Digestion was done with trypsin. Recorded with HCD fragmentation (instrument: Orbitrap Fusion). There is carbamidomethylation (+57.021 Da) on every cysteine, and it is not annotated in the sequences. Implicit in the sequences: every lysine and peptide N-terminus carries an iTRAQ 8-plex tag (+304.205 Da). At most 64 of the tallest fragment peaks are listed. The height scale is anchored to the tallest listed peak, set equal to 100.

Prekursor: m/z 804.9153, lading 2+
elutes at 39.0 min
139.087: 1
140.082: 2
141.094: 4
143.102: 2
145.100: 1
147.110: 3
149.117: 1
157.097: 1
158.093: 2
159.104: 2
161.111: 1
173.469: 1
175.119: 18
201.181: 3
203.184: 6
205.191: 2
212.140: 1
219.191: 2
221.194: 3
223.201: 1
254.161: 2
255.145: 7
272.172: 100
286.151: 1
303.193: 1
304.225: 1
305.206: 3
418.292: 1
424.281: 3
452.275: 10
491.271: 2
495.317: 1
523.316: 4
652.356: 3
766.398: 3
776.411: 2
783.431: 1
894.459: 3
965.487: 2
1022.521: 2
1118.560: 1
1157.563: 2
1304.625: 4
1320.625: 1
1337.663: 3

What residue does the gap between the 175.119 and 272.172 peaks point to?
The interval measures 97.053 and matches proline (P), residue mass 97.053.

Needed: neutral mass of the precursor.
Result 1607.816 Da; calc: (m/z − 1.00728) × 2.

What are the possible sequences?
FAENQAGLSDPR
Confidence: confident
Other contenders: n/a

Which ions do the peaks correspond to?
272.172 -> y_2, 175.119 -> y_1, 452.275 -> b_1, 255.145 -> y_2-17, 523.316 -> b_2, 652.356 -> b_3, 1337.663 -> b_10, 894.459 -> b_5, 424.281 -> a_1, 766.398 -> b_4, 254.161 -> y_2-18, 1022.521 -> b_7, 965.487 -> b_6, 158.093 -> y_1-17, 1157.563 -> y_11, 1118.560 -> b_8-17, 1320.625 -> b_10-17, 495.317 -> a_2

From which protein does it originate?
Titin (A0A480SN35), residues 21223 to 21234 (not unique: other genes encoding it, 18).

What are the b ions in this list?
b1, b2, b3, b4, b5, b6, b7 and b10.